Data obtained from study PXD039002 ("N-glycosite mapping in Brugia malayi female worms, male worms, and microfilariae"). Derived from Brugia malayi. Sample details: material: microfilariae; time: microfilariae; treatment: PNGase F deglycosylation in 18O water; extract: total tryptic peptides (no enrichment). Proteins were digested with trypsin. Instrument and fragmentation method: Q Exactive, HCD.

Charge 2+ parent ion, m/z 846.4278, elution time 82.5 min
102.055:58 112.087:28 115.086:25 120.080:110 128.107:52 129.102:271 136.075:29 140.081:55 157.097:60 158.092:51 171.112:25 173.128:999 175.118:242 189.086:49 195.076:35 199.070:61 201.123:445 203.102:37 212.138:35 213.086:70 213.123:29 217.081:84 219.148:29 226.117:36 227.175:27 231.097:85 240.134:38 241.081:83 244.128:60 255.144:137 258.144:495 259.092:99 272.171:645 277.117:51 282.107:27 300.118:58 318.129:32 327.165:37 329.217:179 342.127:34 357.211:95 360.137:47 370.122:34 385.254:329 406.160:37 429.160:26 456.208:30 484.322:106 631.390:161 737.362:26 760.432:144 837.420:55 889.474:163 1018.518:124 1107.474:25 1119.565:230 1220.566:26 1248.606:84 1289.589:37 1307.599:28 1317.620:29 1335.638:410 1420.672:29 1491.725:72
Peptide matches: {"SIGVSETEEEFVIPR": "high"}
Elemental formula: C74H118N18O27
Calculated mass: 1690.8414 Da
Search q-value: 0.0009
Protein match: GrpE protein homolog (Bm2566, A0A0H5S2D7)
Location: 81-95
Fragment ions: y1 at 175.118, y2 at 272.171, y3 at 385.254, y4 at 484.322, y5 at 631.390, y6 at 760.432, y7 at 889.474, y8 at 1018.518, y9 at 1119.565, y10 at 1248.606, y11 at 1335.638, y13 at 1491.725, b2 at 201.123, b3 at 258.144, b4 at 357.211, b12 at 1307.599, b13 at 1420.672, y1-NH3 at 158.092, y2-NH3 at 255.144, y11-H2O at 1317.620, y13-H2O²⁺ at 737.362, b3-H2O at 240.134, b12-H2O at 1289.589, a2 at 173.128, a4 at 329.217, precursor-H2O²⁺ at 837.420, internal-GV-CO at 129.102, internal-GV at 157.097, internal-IG at 171.112, internal-SE-CO at 189.086, internal-SE-H2O at 199.070, internal-ET-CO at 203.102, internal-ET-H2O at 213.086, internal-SE at 217.081, internal-GVS-H2O at 226.117, internal-ET at 231.097, internal-EE-H2O at 241.081, internal-GVS at 244.128, internal-EE at 259.092, internal-EF at 277.117, internal-SET-H2O at 300.118, internal-SET at 318.129, internal-ETE-H2O at 342.127, internal-ETE at 360.137, internal-EEF at 406.160, imm E at 102.055, imm R-NH3 at 112.087, imm F at 120.080